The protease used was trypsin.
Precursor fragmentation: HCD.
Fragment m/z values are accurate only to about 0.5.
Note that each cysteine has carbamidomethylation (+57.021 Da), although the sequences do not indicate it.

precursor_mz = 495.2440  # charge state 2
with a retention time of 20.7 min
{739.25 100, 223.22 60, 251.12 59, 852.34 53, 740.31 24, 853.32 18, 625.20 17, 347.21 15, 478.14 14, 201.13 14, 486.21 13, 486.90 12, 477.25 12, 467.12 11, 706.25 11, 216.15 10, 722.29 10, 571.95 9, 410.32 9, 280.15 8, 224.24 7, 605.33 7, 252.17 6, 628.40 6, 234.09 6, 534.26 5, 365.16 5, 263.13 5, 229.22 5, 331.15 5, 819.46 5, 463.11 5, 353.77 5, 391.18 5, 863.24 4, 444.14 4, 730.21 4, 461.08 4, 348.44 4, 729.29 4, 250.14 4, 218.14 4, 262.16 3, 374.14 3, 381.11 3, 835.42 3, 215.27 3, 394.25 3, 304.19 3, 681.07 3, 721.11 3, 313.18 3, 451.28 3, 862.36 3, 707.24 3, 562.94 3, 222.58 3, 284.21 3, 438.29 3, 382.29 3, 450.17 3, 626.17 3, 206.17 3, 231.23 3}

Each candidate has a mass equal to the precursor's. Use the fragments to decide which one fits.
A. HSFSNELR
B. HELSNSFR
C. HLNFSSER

C (HLNFSSER).

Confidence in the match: secure, 99%
Annotation: 391.18 y3; 478.14 y4; 625.20 y5; 739.25 y6; 852.34 y7; 251.12 b2; 365.16 b3; 374.14 y3-17; 461.08 y4-17; 722.29 y6-17; 835.42 y7-17; 347.21 b3-18; 223.22 a2; 486.21 p-18^2; 626.17 y5 iso1; 740.31 y6 iso1; 853.32 y7 iso1